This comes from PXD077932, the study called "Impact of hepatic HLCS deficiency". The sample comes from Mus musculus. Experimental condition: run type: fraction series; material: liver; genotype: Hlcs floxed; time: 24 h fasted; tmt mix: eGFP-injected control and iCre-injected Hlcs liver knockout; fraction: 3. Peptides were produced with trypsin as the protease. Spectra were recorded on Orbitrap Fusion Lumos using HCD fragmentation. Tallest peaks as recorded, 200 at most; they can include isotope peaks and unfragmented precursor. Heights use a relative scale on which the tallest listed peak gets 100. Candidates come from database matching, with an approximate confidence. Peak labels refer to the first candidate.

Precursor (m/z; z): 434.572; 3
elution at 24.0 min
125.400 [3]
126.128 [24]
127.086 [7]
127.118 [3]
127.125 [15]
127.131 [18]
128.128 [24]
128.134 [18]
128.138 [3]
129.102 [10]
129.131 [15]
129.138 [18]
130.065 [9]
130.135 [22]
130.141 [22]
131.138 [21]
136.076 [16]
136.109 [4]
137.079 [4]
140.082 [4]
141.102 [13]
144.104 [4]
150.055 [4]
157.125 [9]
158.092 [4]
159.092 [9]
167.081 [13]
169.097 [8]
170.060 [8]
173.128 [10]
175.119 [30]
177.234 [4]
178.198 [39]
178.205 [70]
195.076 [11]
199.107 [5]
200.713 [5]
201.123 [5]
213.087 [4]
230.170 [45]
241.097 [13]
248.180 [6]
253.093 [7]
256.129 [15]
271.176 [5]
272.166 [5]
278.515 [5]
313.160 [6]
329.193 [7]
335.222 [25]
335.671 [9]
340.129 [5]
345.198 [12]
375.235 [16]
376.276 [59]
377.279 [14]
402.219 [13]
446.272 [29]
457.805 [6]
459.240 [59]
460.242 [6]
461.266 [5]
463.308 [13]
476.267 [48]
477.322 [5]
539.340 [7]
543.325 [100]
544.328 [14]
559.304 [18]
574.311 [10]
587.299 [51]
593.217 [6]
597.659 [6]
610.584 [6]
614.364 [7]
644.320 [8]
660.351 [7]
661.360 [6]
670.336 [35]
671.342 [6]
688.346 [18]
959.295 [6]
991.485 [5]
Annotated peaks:
175.119	y1
375.235	y3
446.272	y4
543.325	y5
272.166	y5 2+
614.364	y6
345.198	b1
402.219	b2
459.240	b3
587.299	b4
688.346	b5
158.092	y1-NH3
271.176	y2-NH3
670.336	b5-H2O
559.304	a4
660.351	a5
256.129	int(PAS)
230.170	tag ion
126.128	reporter
127.125	reporter
127.131	reporter
128.128	reporter
128.134	reporter
128.138	reporter
129.131	reporter
129.138	reporter
130.135	reporter
130.141	reporter
131.138	reporter
460.242	b3 isotope
544.328	y5 isotope
661.360	a5 isotope
671.342	b5-H2O isotope
Assignment: (+229.16)-DGGQTAPASIR (high)
Molecular formula: C51[13C]4H93N16[15N]O19 | Calculated mass: 1300.6938 Da | Matched intensity: 55% | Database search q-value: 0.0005 | Observed mass: 1300.694 Da | Residues whose order the peaks leave open: S9-I10